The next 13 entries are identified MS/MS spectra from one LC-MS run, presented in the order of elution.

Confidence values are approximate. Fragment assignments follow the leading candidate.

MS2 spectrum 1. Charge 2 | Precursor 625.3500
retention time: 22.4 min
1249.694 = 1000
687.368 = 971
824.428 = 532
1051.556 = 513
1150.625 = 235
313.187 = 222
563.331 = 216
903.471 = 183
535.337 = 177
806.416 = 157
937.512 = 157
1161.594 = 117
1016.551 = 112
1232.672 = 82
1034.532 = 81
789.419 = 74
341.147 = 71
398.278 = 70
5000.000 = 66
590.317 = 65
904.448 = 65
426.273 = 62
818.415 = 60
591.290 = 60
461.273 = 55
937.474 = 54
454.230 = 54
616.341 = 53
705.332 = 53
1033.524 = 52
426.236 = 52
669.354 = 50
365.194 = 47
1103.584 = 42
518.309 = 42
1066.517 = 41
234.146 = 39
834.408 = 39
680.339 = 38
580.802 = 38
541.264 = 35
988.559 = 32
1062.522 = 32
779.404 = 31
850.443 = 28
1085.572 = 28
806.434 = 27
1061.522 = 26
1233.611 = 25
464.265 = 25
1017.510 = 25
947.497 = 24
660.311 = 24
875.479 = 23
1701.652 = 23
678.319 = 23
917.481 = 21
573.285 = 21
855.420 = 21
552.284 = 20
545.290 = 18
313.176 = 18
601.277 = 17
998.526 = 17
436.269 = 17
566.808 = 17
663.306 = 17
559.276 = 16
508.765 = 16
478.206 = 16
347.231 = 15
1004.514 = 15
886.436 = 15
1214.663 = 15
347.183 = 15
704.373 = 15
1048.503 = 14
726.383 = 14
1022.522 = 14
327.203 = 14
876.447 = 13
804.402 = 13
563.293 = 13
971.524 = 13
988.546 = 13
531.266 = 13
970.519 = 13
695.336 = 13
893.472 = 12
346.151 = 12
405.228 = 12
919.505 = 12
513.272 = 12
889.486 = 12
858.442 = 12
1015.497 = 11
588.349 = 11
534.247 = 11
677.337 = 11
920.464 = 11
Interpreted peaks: {"prec": 1249.69, "y6": 687.37, "y7": 824.43, "y9": 1051.56, "y10": 1150.63, "b3": 313.19, "b5": 563.33, "b8": 903.47, "a5": 535.34, "y7-H2O": 806.42, "y8": 937.51, "b9": 1016.55, "y9-NH3": 1034.53, "b7": 789.42, "internal PEN": 341.15, "a4": 398.28, "y5": 590.32, "b4": 426.27, "y4": 461.27, "internal PENI": 454.23, "prec-H2O 2+": 616.34, "y6-H2O": 669.35, "internal NIH": 365.19, "b10": 1103.58, "y2": 234.15, "internal PENIS": 541.26, "a9": 988.56, "b10-H2O": 1085.57, "internal VNIH": 464.27, "a8": 875.48, "y5-NH3": 573.29, "y10-H2O 2+": 566.81, "internal HPEN": 478.21, "y3": 347.23, "b8-NH3": 886.44, "internal VNI": 327.20, "y8-H2O": 919.51}
Sequences that fit: {"VVNIHPENISK": "99%"}
Error: +2.2 ppm
Explained intensity: 77%

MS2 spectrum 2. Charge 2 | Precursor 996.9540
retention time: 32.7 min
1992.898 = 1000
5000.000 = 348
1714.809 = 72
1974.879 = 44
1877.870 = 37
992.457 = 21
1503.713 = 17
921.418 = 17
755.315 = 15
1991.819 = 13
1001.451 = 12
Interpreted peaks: {"prec": 1992.90, "y16": 1714.81, "y17": 1877.87, "y10": 992.46, "y14": 1503.71, "y9": 921.42, "b6": 755.32, "b8": 1001.45}
Sequences that fit: {"DYPNHQFVAGGATQNSMR": "90%"}
Error: +1.3 ppm
Explained intensity: 75%

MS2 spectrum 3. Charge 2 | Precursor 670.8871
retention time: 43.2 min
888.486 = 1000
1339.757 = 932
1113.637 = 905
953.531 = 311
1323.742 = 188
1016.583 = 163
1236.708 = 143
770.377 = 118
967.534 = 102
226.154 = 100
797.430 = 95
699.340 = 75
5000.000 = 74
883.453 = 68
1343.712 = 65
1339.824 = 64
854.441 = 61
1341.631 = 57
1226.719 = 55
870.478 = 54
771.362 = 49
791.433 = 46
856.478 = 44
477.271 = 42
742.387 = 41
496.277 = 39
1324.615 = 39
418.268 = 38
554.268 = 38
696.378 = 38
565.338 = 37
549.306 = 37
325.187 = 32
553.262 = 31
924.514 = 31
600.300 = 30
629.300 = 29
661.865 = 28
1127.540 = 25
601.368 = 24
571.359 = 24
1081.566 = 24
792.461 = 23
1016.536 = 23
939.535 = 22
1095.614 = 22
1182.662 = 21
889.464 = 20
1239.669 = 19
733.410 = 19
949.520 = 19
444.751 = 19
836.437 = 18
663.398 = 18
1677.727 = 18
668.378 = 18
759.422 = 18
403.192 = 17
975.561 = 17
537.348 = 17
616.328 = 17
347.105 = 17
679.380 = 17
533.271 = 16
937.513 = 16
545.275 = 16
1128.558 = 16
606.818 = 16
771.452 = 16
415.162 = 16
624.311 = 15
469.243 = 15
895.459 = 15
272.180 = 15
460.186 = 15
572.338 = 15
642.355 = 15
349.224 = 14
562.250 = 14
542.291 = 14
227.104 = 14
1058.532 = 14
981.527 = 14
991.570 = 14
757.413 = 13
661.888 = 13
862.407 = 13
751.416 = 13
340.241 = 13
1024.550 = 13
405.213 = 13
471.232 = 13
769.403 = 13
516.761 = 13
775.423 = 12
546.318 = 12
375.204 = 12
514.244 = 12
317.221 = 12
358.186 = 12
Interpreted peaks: {"y8": 888.49, "y10": 1113.64, "y9": 1016.58, "y11": 1226.72, "y8-H2O": 870.48, "y7": 791.43, "y4": 418.27, "internal PKPELM": 696.38, "internal PKPEL": 565.34, "y5": 549.31, "b3": 325.19, "internal PELMTG": 629.30, "b10": 1081.57, "b7": 792.46, "y10-H2O": 1095.61, "y8 2+": 444.75, "b6": 679.38, "b9": 1024.55, "y3": 317.22}
Sequences that fit: {"NLPKPELMTGIK": "99%"}
Error: +4.7 ppm
Explained intensity: 41%

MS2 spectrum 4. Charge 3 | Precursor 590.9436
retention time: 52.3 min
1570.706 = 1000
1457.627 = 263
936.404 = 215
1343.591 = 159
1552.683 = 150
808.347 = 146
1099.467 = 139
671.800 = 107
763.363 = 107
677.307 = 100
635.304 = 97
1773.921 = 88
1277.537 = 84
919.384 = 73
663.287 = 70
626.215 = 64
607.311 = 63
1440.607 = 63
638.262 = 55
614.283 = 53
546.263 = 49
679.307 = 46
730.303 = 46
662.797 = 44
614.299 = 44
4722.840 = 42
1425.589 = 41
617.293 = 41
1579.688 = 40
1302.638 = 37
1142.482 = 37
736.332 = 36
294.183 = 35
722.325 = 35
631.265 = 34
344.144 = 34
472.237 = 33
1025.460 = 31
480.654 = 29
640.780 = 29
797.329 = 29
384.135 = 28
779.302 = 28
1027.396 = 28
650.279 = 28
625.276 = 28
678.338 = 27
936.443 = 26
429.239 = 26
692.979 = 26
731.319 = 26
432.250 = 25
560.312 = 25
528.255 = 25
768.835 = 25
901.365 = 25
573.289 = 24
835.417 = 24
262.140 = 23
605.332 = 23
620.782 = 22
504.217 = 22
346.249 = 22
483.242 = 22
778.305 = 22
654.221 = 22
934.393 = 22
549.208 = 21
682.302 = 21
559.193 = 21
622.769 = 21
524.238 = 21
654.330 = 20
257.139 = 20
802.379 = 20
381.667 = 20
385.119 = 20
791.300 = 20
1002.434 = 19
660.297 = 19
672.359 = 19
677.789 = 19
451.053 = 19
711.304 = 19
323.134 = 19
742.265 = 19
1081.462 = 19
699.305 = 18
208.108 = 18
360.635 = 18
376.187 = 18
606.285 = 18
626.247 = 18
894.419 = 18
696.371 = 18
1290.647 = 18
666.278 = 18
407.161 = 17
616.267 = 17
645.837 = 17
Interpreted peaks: {"y12": 1570.71, "y11": 1457.63, "y7": 936.40, "y12-H2O": 1552.68, "y6": 808.35, "y8": 1099.47, "y10 2+": 671.80, "y5": 677.31, "y7-NH3": 919.38, "y10-NH3 2+": 663.29, "y11-NH3": 1440.61, "y9 2+": 614.28, "y4": 546.26, "y10-H2O 2+": 662.80, "y2": 294.18, "internal LDD": 344.14, "internal LDDK": 472.24, "internal MDH": 384.14, "b4": 429.24, "y4-H2O": 528.26, "b7": 835.42, "y12 3+": 524.24, "b6": 672.36, "y8-H2O": 1081.46}
Sequences that fit: {"SILDDKYQMMDHFK": "99%"}
Error: -1.5 ppm
Explained intensity: 53%

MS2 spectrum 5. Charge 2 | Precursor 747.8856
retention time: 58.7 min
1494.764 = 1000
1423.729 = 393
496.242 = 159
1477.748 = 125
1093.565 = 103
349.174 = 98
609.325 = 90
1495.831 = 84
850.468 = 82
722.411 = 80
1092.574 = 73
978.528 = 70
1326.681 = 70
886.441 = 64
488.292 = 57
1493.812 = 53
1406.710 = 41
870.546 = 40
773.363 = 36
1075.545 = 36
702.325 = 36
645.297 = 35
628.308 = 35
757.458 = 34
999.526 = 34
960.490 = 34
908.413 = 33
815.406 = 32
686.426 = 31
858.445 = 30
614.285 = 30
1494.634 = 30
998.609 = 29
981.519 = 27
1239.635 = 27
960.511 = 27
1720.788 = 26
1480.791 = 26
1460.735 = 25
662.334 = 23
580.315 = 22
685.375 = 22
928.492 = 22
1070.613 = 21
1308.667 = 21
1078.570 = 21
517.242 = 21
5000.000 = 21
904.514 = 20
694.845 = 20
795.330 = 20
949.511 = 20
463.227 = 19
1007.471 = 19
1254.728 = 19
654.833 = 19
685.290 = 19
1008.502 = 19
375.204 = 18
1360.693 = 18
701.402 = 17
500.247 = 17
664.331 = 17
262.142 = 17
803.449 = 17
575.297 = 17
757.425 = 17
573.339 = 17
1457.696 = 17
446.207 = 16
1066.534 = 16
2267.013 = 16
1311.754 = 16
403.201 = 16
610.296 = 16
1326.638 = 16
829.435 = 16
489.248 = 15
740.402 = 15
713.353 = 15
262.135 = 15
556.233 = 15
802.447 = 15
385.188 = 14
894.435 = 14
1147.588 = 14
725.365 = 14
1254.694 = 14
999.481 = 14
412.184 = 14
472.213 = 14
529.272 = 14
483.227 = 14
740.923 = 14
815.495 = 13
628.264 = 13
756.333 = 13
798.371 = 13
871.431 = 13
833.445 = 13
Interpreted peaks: {"prec": 1494.76, "y12": 1423.73, "y4": 496.24, "y3": 349.17, "y5": 609.33, "y7": 850.47, "y6": 722.41, "y9": 1092.57, "y8": 978.53, "y11": 1326.68, "b8": 886.44, "y12-NH3": 1406.71, "b7": 773.36, "y9-NH3": 1075.55, "internal PSFNQQ": 702.33, "b6": 645.30, "b9": 999.53, "a8": 858.45, "b9-H2O": 981.52, "y10": 1239.64, "y8-H2O": 960.51, "y11-H2O": 1308.67, "b5": 517.24, "y11-H2O 2+": 654.83, "a4": 375.20, "y2": 262.14, "internal PSFN": 446.21, "b4": 403.20, "a5": 489.25, "b4-H2O": 385.19, "b7-NH3": 756.33, "y7-NH3": 833.45}
Sequences that fit: {"APSFNQQLLFSDK": "99%"}
Error: +3.5 ppm
Explained intensity: 62%

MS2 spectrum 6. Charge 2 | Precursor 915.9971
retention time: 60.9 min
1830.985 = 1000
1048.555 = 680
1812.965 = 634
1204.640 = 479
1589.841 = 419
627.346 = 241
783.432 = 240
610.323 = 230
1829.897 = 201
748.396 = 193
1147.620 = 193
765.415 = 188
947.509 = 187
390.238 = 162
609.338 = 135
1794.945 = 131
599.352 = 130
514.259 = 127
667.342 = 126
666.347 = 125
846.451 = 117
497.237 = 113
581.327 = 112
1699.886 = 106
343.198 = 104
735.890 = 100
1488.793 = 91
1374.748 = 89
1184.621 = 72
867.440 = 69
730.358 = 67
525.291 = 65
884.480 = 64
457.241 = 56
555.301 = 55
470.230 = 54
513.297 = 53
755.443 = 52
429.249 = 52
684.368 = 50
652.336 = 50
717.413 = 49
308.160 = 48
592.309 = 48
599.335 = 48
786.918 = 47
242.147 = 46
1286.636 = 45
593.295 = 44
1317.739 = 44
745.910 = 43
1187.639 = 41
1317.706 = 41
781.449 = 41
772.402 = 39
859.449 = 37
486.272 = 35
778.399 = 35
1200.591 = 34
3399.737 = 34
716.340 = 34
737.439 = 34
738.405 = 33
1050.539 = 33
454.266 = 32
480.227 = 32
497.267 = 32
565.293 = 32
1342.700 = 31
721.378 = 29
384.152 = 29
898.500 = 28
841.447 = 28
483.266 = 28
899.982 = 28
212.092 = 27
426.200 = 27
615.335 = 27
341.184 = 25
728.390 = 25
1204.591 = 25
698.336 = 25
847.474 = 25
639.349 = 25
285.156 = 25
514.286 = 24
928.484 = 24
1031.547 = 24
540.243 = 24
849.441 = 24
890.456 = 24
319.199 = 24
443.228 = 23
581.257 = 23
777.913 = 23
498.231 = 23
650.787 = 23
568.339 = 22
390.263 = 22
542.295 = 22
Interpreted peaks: {"prec": 1830.99, "y10": 1048.56, "y12": 1204.64, "y16": 1589.84, "b6": 627.35, "b8": 783.43, "b6-NH3": 610.32, "y11": 1147.62, "b8-H2O": 765.42, "y9": 947.51, "y4": 390.24, "b6-H2O": 609.34, "a6": 599.35, "b5": 514.26, "b7-NH3": 667.34, "b7-H2O": 666.35, "y8": 846.45, "b5-NH3": 497.24, "y17-H2O": 1699.89, "b3": 343.20, "y15-H2O 2+": 735.89, "y15": 1488.79, "y14": 1374.75, "b9": 884.48, "b4": 457.24, "a8": 755.44, "a4": 429.25, "b7": 684.37, "y7": 717.41, "y16-NH3 2+": 786.92, "b2": 242.15, "y13": 1317.74, "y17 2+": 859.45, "b13": 1342.70, "internal NGL": 285.16, "y3": 319.20}
Sequences that fit: {"LQTNGLGVTTEDLVATAK": "99%"}
Error: +3.4 ppm
Explained intensity: 64%

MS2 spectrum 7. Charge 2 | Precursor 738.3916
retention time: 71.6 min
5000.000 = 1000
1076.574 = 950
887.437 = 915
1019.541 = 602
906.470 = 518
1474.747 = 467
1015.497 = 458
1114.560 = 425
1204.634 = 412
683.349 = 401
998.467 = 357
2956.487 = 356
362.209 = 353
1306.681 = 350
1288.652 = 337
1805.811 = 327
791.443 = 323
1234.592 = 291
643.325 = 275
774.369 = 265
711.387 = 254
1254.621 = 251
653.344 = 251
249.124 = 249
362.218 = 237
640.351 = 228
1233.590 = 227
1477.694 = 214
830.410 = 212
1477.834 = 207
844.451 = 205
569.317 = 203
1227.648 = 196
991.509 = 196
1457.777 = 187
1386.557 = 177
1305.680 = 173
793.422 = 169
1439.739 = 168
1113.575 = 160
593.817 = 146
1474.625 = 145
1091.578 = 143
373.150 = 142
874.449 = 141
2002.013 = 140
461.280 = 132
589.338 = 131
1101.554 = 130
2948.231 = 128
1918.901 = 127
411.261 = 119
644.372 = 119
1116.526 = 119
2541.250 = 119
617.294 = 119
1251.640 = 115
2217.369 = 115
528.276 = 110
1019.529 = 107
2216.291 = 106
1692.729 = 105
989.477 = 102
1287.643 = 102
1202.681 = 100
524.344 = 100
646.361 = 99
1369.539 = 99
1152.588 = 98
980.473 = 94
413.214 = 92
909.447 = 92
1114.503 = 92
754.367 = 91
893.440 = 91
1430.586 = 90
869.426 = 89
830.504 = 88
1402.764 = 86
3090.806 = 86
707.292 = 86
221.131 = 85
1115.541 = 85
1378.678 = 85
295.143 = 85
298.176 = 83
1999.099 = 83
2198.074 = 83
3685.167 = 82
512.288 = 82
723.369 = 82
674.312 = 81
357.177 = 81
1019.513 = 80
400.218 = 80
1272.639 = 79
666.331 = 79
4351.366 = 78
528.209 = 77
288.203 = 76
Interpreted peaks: {"y9": 1076.57, "y7": 906.47, "y10": 1204.63, "y11-NH3": 1288.65, "y6": 791.44, "y11 2+": 653.34, "y11": 1305.68, "y10-H2O 2+": 593.82, "y5": 644.37, "internal NEI": 357.18, "b4": 400.22, "y2": 288.20}
Sequences that fit: {"AVTQGLDFNEILR": "90%"}
Error: -6.3 ppm
Explained intensity: 18%

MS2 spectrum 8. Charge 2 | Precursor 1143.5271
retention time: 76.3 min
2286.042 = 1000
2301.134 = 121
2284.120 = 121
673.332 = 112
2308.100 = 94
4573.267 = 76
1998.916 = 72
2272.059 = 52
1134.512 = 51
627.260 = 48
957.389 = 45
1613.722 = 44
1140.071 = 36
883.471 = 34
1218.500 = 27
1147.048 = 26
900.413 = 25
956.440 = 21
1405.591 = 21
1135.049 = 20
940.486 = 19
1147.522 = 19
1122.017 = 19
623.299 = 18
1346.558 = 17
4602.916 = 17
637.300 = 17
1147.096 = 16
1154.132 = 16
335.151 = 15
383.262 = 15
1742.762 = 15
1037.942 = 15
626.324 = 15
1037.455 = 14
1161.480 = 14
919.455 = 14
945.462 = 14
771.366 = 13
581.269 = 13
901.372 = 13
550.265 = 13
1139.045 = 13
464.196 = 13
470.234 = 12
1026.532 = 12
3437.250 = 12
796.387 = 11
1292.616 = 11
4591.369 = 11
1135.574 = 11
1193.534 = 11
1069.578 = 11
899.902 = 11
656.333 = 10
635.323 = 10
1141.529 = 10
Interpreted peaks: {"prec": 2286.04, "b6": 673.33, "y18": 1998.92, "prec-H2O 2+": 1134.51, "y4": 627.26, "y7": 957.39, "y14": 1613.72, "b8": 883.47, "y10": 1218.50, "y17 2+": 956.44, "b9": 940.49, "y11": 1346.56, "y2": 335.15, "y9": 1161.48, "y3": 464.20, "b4-H2O": 470.23, "y16 2+": 899.90}
Sequences that fit: {"TWSIGQPIGQGGFGC(+57.02)IYEC(+57.02)R": "99%"}
Error: +1.7 ppm
Explained intensity: 61%

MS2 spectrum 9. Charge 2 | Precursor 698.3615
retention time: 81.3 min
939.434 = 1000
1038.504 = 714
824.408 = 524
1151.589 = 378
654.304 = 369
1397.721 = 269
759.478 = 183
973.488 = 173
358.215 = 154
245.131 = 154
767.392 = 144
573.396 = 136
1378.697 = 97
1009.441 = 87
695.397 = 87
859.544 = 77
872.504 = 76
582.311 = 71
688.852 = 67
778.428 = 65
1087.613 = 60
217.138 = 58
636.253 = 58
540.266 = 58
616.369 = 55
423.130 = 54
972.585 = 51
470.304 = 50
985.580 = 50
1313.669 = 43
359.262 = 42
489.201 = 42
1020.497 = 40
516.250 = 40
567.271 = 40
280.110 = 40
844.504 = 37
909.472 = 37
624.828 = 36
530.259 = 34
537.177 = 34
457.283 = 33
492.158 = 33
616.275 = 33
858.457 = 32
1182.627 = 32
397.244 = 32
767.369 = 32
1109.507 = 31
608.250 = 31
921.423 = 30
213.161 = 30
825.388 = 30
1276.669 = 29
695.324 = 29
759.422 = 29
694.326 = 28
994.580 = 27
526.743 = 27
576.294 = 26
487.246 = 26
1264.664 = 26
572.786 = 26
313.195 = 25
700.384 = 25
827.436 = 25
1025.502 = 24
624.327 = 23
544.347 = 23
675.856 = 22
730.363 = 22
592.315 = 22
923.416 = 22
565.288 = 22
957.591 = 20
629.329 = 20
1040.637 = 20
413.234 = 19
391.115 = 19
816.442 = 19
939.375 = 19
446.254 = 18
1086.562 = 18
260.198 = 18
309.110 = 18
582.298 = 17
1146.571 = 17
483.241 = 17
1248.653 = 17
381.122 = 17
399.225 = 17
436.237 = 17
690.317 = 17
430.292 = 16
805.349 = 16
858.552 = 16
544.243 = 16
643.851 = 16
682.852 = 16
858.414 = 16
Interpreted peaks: {"y8": 939.43, "y9": 1038.50, "y7": 824.41, "y10": 1151.59, "y5": 654.30, "b3": 358.22, "b2": 245.13, "y6": 767.39, "a2": 217.14, "y9-H2O": 1020.50, "y4": 567.27, "b4": 457.28, "y8-H2O": 921.42, "internal LV": 213.16, "y10 2+": 576.29, "y11": 1264.66, "y11-NH3 2+": 624.33, "b6": 629.33}
Sequences that fit: {"MLLVDGLSMNFR": "99%"}
Error: +2.4 ppm
Explained intensity: 53%
Probably mixed in: FC(+57.02)DNVWTLVLK (2+), giving y2 260.20, b3 423.13, b4 537.18, y5 573.40, y6 759.48, y8 972.59, y9 1087.61

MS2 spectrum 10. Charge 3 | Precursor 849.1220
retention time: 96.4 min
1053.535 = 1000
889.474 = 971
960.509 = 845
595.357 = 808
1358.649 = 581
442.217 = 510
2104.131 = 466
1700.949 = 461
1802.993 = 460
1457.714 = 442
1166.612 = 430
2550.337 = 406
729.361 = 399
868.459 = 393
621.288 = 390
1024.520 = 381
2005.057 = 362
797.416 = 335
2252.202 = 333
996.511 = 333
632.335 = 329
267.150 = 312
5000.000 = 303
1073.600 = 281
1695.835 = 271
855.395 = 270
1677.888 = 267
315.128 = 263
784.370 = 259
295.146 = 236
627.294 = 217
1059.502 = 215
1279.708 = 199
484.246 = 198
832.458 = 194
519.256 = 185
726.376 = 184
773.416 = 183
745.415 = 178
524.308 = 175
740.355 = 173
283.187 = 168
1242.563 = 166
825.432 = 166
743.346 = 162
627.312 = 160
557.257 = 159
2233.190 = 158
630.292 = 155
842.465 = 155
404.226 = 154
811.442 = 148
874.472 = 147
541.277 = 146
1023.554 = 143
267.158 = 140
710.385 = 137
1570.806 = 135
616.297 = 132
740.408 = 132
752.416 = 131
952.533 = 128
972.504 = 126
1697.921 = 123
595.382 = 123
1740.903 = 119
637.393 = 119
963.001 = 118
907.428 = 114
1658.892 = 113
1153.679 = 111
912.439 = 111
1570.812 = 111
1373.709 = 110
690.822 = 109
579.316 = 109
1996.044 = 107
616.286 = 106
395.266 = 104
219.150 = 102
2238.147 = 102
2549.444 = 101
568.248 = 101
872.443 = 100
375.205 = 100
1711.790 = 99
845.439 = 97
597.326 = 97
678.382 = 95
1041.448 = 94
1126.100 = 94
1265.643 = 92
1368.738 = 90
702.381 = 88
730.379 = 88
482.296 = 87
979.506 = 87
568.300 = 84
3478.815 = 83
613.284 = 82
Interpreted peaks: {"y10": 1053.54, "y5": 595.36, "b3": 442.22, "y20": 2104.13, "y17": 1802.99, "y11": 1166.61, "y8": 868.46, "b9": 1024.52, "y19": 2005.06, "y7": 797.42, "y9": 996.51, "a2": 267.15, "b15": 1677.89, "b2": 295.15, "y12": 1279.71, "internal PALLE": 524.31, "b6": 743.35, "y21-H2O": 2233.19, "b4": 541.28, "y6": 710.39, "y14-H2O 2+": 752.42, "internal PALLEI": 637.39, "internal PALL": 395.27, "y21 2+": 1126.10}
Sequences that fit: {"FFFVSDPALLEILGQASDPHTIK": "99%"}
Error: +7.0 ppm
Explained intensity: 35%
Probably mixed in: LNFIDVATGSLGQGLGFASGMAYAGK (3+), giving b3 375.21, b6 702.38, b7 773.42, y8 784.37, b8 874.47, b14 1373.71

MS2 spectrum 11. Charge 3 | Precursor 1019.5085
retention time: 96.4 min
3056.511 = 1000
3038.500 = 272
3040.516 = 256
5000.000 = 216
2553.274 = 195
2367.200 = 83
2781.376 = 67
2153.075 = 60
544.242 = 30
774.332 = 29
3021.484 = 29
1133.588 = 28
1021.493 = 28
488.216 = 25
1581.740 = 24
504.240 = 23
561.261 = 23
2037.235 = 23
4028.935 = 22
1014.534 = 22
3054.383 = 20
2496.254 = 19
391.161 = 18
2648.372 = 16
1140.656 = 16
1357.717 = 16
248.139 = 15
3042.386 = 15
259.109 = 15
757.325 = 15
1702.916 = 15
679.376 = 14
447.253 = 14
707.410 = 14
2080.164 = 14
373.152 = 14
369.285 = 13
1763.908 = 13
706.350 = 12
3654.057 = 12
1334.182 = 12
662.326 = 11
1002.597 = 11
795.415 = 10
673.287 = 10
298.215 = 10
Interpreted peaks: {"prec": 3056.51, "y21": 2553.27, "y19": 2367.20, "y23": 2781.38, "y17": 2153.08, "b5-NH3": 544.24, "b7-NH3": 774.33, "y18 2+": 1133.59, "b4": 504.24, "b5": 561.26, "y20": 2496.25, "b3": 391.16, "y22-H2O": 2648.37, "a2": 248.14, "b2-NH3": 259.11, "b3-H2O": 373.15, "b6-NH3": 673.29}
Sequences that fit: {"QFDLGETLNFEC(+57.02)TLNKPFDEIVWLK": "90%"}
Error: +1.2 ppm
Explained intensity: 58%

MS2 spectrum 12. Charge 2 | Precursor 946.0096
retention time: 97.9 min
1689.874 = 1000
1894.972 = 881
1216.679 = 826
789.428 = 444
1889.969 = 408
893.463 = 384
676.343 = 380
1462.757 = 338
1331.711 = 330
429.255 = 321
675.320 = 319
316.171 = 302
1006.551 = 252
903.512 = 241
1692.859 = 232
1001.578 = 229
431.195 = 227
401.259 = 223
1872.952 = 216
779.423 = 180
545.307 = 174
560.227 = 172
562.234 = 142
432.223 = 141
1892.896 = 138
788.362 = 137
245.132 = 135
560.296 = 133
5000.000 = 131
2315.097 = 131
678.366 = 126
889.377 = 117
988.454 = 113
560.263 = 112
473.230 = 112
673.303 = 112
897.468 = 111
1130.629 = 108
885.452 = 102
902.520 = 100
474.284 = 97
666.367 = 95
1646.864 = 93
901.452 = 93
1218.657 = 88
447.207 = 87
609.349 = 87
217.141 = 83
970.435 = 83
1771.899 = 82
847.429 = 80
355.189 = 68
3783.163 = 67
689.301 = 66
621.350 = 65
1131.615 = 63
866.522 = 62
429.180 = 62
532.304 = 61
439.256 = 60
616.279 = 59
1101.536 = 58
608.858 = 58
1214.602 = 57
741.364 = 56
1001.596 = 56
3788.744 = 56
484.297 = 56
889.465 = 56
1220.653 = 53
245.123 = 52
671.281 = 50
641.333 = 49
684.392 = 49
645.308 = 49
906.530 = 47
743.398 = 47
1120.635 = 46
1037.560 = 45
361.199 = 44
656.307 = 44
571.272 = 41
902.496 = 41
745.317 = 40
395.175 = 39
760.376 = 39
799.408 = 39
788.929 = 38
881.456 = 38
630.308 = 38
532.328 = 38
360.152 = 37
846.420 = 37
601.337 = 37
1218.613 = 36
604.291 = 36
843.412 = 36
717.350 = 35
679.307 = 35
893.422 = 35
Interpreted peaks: {"y10": 1216.68, "y7": 893.46, "y12": 1462.76, "y11": 1331.71, "b4": 429.26, "b6": 675.32, "b3": 316.17, "y8": 1006.55, "internal AIMD": 431.20, "a4": 401.26, "y6": 779.42, "b2": 245.13, "b5": 560.30, "y5": 678.37, "b8": 885.45, "y3": 474.28, "y11 2+": 666.37, "y14": 1646.86, "internal MAIM": 447.21, "a2": 217.14, "y4": 621.35, "internal DPLL": 439.26, "y15 2+": 889.47, "y2": 361.20}
Sequences that fit: {"LMAIMDPLLNTGFLWR": "99%"}
Error: +8.0 ppm
Explained intensity: 36%
Probably mixed in: AEPMMISEVLLMLEQR (2+), giving b4 429.18, y3 432.22, y4 545.31, b6 673.30, y5 676.34, y6 789.43, b8 889.38, y7 902.52, b9 988.45, y8 1001.58, b10 1101.54, y9 1130.63, y14 1689.87

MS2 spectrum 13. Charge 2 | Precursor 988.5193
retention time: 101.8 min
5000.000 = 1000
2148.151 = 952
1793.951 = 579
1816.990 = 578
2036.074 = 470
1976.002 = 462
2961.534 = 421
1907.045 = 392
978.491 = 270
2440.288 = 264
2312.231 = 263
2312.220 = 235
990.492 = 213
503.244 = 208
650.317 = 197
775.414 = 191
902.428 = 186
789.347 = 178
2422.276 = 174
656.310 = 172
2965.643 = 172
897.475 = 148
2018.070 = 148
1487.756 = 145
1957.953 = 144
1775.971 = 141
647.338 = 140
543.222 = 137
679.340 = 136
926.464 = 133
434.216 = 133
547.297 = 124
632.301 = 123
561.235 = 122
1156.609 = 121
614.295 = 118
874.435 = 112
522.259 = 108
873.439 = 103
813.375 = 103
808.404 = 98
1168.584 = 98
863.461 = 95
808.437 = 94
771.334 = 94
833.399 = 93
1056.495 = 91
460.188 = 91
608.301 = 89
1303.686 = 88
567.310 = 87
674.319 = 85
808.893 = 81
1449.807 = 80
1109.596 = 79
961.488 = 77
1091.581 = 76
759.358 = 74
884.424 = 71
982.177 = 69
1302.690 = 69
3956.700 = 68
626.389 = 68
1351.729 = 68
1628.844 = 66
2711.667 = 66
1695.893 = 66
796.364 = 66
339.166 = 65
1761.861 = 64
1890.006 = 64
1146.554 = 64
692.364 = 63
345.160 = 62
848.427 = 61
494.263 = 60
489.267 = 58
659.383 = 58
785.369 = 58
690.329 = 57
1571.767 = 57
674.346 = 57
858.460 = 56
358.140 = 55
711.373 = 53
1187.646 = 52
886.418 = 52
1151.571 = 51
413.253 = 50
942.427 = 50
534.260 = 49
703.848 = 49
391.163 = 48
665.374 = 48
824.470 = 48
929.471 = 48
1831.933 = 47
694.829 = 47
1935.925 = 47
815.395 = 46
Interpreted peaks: {"prec": 1976.00, "y7": 775.41, "b8": 902.43, "b7": 789.35, "b6-H2O": 656.31, "b5-H2O": 543.22, "y4": 434.22, "b5": 561.24, "a8": 874.44, "b7-H2O": 771.33, "b4": 460.19, "y11 isotope": 1303.69, "b6": 674.32, "b8-H2O": 884.42, "y11": 1302.69, "b3": 345.16}
Sequences that fit: {"C(+57.02)ALDTIDIWIDLIAMGR": "90%"}
Error: +16.9 ppm
Explained intensity: 16%

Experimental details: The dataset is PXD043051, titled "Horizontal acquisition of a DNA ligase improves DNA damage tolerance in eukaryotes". Material from Adineta vaga was analysed. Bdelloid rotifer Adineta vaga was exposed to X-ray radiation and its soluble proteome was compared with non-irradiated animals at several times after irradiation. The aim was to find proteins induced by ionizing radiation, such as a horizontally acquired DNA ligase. Sample details: material: whole animal soluble protein extract. The digest was prepared with trypsin. Tandem mass spectra were obtained on timsTOF Pro.